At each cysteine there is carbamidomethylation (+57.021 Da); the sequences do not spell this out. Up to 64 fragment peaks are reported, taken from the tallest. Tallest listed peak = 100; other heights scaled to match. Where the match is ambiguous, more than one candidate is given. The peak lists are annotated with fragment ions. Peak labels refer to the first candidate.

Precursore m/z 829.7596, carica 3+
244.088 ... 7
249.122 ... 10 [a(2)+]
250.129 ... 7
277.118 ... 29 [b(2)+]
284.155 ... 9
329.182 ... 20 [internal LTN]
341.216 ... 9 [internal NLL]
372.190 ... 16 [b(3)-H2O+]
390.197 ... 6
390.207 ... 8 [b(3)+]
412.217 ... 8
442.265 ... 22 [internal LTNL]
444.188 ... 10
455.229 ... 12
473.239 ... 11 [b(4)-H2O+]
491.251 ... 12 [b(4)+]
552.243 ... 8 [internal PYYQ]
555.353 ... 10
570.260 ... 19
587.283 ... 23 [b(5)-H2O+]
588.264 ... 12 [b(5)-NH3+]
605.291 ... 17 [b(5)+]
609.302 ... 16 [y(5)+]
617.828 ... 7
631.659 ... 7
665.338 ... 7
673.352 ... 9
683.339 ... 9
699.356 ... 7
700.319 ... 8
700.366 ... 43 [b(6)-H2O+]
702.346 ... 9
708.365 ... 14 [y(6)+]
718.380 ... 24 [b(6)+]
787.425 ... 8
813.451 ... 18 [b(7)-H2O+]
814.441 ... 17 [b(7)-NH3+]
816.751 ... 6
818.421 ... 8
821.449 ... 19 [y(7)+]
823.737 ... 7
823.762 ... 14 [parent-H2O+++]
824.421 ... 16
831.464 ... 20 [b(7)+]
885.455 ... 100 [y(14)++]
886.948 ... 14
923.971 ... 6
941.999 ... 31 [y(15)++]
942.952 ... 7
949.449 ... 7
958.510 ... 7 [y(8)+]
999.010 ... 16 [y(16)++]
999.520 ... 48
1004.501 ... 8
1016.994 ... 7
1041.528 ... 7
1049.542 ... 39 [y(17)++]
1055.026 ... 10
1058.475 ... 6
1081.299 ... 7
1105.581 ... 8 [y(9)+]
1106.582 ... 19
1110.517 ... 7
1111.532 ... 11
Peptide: EFLTNLLPYYQFHIVTFGER
Conf.: 99%
Could also be: n/a
Modified residues: none
Chemical formula: C120H171N27O31
Calculated mass: 2486.2634 Da
Intensity explained: 62%
Bond coverage: 11 of 19
Measured neutral mass: 2486.257 Da
Stretches of unproven order: E1-F2, P8-Q11, T16-R20

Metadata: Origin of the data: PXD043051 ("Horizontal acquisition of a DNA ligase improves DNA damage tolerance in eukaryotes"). Organism: Adineta vaga. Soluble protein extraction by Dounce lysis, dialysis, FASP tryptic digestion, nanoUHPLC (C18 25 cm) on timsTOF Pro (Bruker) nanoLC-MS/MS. Conditions of this sample: material: whole animal soluble protein extract. Digest: trypsin. Instrument: timsTOF Pro.